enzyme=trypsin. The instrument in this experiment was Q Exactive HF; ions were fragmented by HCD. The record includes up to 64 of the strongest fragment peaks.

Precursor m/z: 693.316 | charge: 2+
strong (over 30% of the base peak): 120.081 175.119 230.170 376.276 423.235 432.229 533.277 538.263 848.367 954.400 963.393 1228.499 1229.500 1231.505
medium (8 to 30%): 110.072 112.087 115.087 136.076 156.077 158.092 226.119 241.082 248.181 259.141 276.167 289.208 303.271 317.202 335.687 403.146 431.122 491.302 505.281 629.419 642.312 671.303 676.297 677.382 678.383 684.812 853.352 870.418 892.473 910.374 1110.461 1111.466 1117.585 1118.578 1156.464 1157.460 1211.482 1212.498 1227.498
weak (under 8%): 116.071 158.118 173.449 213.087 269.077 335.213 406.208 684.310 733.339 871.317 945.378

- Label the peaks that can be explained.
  [(175.12, "y1+ +R"), (276.17, "y2+ +T"), (423.24, "y3+ +F"), (538.26, "y4+ +D"), (853.35, "y7+ +PCD"), (954.40, "y8+ +T"), (317.20, "b1+ +(tmt)-S"), (432.23, "b2+ +D"), (533.28, "b3+ +T"), (733.34, "b5+ +PC"), (848.37, "b6+ +D"), (963.39, "b7+ +D"), (1110.46, "b8+ +F"), (158.09, "y1-NH3+"), (259.14, "y2-NH3+"), (406.21, "y3-NH3+"), (945.38, "b7-H2O+"), (289.21, "a1+"), (505.28, "a3+"), (684.31, "precursor-H2O++"), (431.12, "internal-PCDD"), (112.09, "imm. R-NH3"), (120.08, "imm. F"), (230.17, "cleaved tag"), (1111.47, "b8+ isotope")]

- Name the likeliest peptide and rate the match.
    (tmt)-SDTPCDDFTR: confident